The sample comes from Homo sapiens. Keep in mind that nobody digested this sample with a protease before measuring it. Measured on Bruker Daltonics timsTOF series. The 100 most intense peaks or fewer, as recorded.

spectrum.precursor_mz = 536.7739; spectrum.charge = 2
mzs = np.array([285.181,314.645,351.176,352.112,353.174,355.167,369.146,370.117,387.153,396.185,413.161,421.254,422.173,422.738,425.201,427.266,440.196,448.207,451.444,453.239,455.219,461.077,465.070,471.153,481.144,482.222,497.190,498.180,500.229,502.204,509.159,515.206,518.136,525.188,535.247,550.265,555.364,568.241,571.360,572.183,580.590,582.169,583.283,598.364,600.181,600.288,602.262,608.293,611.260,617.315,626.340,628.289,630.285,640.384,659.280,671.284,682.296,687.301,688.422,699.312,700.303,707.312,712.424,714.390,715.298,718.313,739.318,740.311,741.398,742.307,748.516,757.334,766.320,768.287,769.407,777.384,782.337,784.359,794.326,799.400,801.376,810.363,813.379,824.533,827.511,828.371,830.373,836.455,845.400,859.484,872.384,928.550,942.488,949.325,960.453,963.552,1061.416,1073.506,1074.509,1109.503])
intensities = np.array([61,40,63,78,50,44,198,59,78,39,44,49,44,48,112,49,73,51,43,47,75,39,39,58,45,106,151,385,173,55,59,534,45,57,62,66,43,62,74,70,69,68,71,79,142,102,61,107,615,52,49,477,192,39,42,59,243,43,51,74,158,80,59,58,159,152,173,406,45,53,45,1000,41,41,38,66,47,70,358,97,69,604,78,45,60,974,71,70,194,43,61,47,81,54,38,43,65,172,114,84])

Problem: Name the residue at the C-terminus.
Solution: Leucine or isoleucine, symbol L/I.

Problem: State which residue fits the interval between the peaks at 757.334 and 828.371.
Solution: Delta = 71.037; match: alanine (A) (residue mass 71.037).

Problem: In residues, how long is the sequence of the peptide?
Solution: It has 9 residues.

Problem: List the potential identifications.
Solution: QEEQLEAIL
Match confidence: 0.98

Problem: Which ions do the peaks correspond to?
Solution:
- 369.15: b3-H2O
- 370.12: b3-NH3
- 387.15: b3
- 497.19: b4-H2O
- 498.18: b4-NH3
- 500.23: int. EEQL
- 515.21: b4
- 600.29: a5
- 611.26: b5-NH3
- 628.29: b5
- 739.32: b6-H2O
- 740.31: b6-NH3
- 757.33: b6
- 810.36: b7-H2O
- 828.37: b7

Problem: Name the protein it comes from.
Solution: Protein ELYS (AHCTF1, Q8WYP5), residues 541 to 549.

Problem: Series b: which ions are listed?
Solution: b3, b4, b5, b6 and b7.